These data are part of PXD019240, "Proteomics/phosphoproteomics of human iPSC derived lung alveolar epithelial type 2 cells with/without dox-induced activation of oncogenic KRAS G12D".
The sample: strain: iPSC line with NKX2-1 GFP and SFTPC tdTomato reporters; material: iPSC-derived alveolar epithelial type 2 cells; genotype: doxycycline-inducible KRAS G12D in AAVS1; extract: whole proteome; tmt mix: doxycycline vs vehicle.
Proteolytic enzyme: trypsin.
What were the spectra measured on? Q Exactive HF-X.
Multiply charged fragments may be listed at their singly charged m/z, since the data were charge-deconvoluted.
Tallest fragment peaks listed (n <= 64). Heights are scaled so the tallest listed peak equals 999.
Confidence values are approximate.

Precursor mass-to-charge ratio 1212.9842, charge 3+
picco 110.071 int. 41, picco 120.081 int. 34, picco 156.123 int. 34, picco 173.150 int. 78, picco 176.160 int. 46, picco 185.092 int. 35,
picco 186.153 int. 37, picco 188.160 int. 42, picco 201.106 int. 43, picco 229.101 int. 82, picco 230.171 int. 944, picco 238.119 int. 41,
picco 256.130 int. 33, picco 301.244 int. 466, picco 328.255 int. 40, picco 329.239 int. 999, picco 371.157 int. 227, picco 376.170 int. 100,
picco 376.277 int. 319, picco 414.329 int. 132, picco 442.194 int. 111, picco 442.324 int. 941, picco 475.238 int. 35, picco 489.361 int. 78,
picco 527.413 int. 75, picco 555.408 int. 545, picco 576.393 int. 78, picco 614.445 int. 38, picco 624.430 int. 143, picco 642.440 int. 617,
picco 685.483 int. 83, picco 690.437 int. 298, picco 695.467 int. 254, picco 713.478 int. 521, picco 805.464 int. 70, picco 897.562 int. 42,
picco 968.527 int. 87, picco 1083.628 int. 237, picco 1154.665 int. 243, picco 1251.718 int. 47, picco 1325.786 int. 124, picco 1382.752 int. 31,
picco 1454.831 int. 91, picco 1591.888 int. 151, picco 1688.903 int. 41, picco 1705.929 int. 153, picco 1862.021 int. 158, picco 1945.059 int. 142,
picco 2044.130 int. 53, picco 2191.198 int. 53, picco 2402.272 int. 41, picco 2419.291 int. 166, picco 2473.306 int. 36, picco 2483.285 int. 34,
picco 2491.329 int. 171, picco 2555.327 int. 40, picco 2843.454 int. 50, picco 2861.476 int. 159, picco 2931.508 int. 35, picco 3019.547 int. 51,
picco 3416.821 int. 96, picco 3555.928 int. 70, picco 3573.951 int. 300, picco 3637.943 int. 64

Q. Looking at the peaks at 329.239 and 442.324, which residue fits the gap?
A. The two peaks differ by 113.085; this matches leucine or isoleucine (L/I), residue mass 113.084.

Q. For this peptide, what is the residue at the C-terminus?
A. Residue: lysine (K).

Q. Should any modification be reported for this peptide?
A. Yes, record a TMT 6/10/11-plex tag on the N-terminus, oxidation on M15, a TMT 6/10/11-plex tag on K21 and a TMT 6/10/11-plex tag on K27.

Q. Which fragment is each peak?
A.
- b1, 329.239
- whole tag, 230.171
- b2, 442.324
- b4, 642.440
- b3, 555.408
- b5, 713.478
- a1, 301.244
- y1, 376.277
- y4, 690.437
- b5-H2O, 695.467
- b10, 1154.665
- b9, 1083.628
- internal PSAD, 371.157
- y17-CH4SO, 2419.291
- y12, 1862.021
- y10, 1705.929
- y9, 1591.888
- b4-H2O, 624.430
- y13-CH4SO, 1945.059
- a2, 414.329
- y7, 1325.786
- internal PSADA, 442.194
- internal PMF, 376.170
- y8, 1454.831
- y6, 968.527
- a5, 685.483
- internal PM, 229.101
- y3, 576.393
- y2, 489.361
- a3, 527.413
- y5, 805.464
- y14-CH4SO, 2044.130
- y15-CH4SO, 2191.198
- b11, 1251.718
- internal PM-CO, 201.106
- b7, 897.562
- y10-NH3, 1688.903
- internal SAP-H2O, 238.119
- immonium H, 110.071
- a4, 614.445
- internal PS, 185.092
- internal PMFV, 475.238
- y23-CH4SO, 2931.508
- immonium F, 120.081
- y17, 2483.285
- internal SAP, 256.130
- b12, 1382.752

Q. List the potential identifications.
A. (tmt)-VIISAPSADAPMFVM(ox)GVNHEK(tmt)YDNSLK(tmt)
Probability: 85%
Close rivals: (tmt)-VIISAPSADAPM(ox)FVMGVNHEK(tmt)YDNSLK(tmt) (10%)